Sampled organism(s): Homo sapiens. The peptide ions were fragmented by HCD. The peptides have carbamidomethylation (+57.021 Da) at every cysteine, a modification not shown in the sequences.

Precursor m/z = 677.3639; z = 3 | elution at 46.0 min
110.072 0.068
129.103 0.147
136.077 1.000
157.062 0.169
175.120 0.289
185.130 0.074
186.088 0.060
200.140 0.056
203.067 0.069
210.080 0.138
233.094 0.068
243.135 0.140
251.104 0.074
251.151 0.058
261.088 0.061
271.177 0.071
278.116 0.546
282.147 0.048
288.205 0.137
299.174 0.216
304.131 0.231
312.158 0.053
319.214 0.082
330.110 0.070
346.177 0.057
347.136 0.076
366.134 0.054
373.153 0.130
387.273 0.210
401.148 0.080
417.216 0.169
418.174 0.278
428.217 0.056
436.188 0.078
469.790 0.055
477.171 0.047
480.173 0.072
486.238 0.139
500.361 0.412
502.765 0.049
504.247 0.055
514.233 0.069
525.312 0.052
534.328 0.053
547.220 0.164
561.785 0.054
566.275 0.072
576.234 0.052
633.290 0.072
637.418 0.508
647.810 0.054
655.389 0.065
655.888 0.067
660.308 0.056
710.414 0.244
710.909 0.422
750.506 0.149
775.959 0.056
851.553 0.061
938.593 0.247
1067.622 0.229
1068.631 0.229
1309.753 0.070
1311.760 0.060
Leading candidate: LSDYNIQKESTLHLVLR picked at isotope +1
Match probability: 0.65
Could also be: LSDYNIQ[Deamidated]KESTLHLVLR (confidence 0.10); LSDYN[Deamidated]IQKESTLHLVLR (confidence 0.10)
Identified fragments under the best match:
Imm-H 110.072
Imm-Y 136.077
y1 175.120
internal SD 203.067
internal LH 251.151
y2-NH3 271.177
internal YN 278.116
y2 288.205
y5++ 319.214
internal SDY 366.134
y3 387.273
y8++ 469.790
internal SDYN 480.173
y4 500.361
y9-H2O++ 525.312
b5-NH3 576.234
y5 637.418
y12-NH3++ 710.414
y6 750.506
y13++ 775.959
y7 851.553
y8 938.593
y9 1067.622
y9 isotope 1068.631